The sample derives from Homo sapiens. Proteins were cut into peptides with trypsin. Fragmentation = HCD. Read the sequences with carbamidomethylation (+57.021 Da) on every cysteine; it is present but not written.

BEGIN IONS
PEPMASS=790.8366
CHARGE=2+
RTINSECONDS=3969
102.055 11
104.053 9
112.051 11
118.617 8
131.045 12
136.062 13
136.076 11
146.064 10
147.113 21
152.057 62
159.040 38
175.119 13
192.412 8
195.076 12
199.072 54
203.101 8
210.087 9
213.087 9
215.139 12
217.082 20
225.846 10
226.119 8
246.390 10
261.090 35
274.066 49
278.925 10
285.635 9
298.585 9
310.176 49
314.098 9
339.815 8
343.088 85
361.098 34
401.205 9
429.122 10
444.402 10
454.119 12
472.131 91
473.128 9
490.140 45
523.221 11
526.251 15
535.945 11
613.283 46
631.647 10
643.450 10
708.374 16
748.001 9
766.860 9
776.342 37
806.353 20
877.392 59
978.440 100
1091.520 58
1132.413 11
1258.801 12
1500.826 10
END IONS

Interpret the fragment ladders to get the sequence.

The 2+ precursor ion, m/z 790.8366, has neutral mass 1579.659 Da.

y series read C-terminus first; origin at water plus a proton (19.018):
y1 147.113: +128.095 = K
y2 310.176: +163.063 = Y
y4 526.251: +216.075 = a gap that could be D + T, or E + S
y5 613.283: +87.032 = S
y6 776.342: +163.059 = Y
y7 877.392: +101.050 = T
y8 978.440: +101.048 = T
y9 1091.520: +113.080 = L/I
Whole peptide (MH+) minus the last y ion: 489.15 = a gap (residues unknown)

Beginning at a proton (1.007), read the b ions from the N-terminus:
b1 159.040: +158.033 = D with the terminal +43.01
b2 274.066: +115.026 = D
b3 361.098: +87.032 = S
b4 490.140: +129.042 = E

Putting the steps together: [Carbamyl]-DDSELTTYS[216.075 Da]YK. This is not a full sequence. I and L are not distinguished.

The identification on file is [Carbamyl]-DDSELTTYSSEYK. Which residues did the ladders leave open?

The gap of 216.075 is SE, calculated 216.075.
Its calculated mass is 1579.653 Da, and the precursor gives 1579.659.

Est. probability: 99%
What each peak is:
102.055,E immonium
131.045,a(1)
136.076,Y immonium
147.113,y(1)
159.040,b(1)
199.072,internal-SE-H2O
203.101,internal-TT
215.139,internal-LT
217.082,internal-SE
274.066,b(2)
310.176,y(2)
343.088,b(3)-H2O
361.098,b(3)
472.131,b(4)-H2O
490.140,b(4)
526.251,y(4)
613.283,y(5)
776.342,y(6)
877.392,y(7)
978.440,y(8)
1091.520,y(9)